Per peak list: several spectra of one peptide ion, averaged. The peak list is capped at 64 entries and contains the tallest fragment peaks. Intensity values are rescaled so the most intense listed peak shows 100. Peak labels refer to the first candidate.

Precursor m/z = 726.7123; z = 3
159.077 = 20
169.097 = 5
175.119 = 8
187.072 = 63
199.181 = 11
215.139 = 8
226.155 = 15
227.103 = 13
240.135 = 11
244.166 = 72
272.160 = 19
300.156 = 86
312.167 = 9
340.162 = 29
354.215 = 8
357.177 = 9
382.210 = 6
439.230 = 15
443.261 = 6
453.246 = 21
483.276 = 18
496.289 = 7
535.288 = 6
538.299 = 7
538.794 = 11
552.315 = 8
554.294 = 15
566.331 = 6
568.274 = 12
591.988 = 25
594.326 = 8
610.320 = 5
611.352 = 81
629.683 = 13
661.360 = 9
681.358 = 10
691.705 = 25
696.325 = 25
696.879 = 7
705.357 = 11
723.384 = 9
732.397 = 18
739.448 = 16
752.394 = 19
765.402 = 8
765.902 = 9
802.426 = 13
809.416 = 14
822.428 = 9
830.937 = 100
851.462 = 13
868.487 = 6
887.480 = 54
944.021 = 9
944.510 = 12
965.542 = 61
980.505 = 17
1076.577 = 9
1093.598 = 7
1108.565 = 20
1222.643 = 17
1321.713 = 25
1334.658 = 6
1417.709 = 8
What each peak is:
- y(2) +PK, 244.166
- y(4) +AQ, 443.261
- y(6) +PA, 611.352
- y(7) +K, 739.448
- y(8) +E, 868.487
- y(9) +P, 965.542
- y(9)²⁺, 483.276
- y(10) +Q, 1093.598
- y(11) +E, 1222.643
- y(12) +V, 1321.713
- y(12)²⁺, 661.360
- y(13)²⁺ +A, 696.879
- y(14)²⁺ +A, 732.397
- b(2) +GE, 187.072
- b(3) +I, 300.156
- y(2)-H2O, 226.155
- y(3)-H2O, 354.215
- y(6)-NH3, 594.326
- y(8)-NH3, 851.462
- y(10)-NH3, 1076.577
- y(10)-H2O²⁺, 538.299
- y(10)-NH3²⁺, 538.794
- a(2), 159.077
- a(3), 272.160
- PA internal, 169.097
- PE internal, 227.103
- PAA internal, 240.135
- VEQ internal, 357.177
Ranked matches: {"GEILGGM[Carbamidomethyl]AAVEQPEKPAAQPK": 0.98}
Mods: carbamidomethylation on M7 | Share of listed intensity explained: 53% | Protein match: Small ribosomal subunit protein uS3 (rpsC, P0A7V3) | Organism: Escherichia coli | Residues the ladder does not order: G1-E2, L4-M7, P16-A17, A18-Q19, P20-K21

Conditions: Sample origin: Escherichia coli. Precursors were fragmented using HCD.